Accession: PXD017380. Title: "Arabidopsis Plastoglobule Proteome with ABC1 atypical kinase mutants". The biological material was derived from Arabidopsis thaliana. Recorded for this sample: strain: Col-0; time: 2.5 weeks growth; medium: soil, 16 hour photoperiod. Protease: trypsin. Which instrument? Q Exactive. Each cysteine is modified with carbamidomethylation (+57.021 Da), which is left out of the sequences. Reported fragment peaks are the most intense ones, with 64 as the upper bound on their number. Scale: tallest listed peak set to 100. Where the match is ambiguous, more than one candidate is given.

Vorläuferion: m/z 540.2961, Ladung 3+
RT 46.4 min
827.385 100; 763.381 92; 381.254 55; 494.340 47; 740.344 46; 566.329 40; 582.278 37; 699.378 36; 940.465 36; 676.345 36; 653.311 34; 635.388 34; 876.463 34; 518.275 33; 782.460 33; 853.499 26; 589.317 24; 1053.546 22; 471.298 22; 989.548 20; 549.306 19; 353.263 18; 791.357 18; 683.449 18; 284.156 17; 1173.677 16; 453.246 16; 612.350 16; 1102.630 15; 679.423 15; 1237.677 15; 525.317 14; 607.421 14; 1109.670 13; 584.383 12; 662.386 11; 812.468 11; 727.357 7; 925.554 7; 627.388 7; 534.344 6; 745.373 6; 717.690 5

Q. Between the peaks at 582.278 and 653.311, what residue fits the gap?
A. Observed difference: 71.033. Matching residue: alanine (A). Residue mass: 71.037.

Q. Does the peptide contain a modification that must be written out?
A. Yes, modified as follows: oxidation on M12 and oxidation on M13.

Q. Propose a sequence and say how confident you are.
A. ANPVALLLSSAM(+15.99)M(+15.99)LR
Est. probability: 0.99
Alternatives: none found

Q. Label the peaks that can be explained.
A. 827.385 y7 | 763.381 y7-CH4SO | 381.254 int(PVAL) | 740.344 y6 | 566.329 b6 | 582.278 y4 | 940.465 y8 | 676.345 y6-CH4SO | 653.311 y5 | 876.463 y8-CH4SO | 518.275 y9-H2O++ | 589.317 y5-CH4SO | 1053.546 y9 | 989.548 y9-CH4SO | 549.306 b6-NH3 | 1173.677 y11-CH4SO | 453.246 b5 | 1102.630 y10-CH4SO | 679.423 b7 | 1237.677 y11 | 607.421 int(PVALLL) | 662.386 b7-NH3

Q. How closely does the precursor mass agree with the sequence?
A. Against the calculated m/z of 540.2934, the error is +5.1 ppm.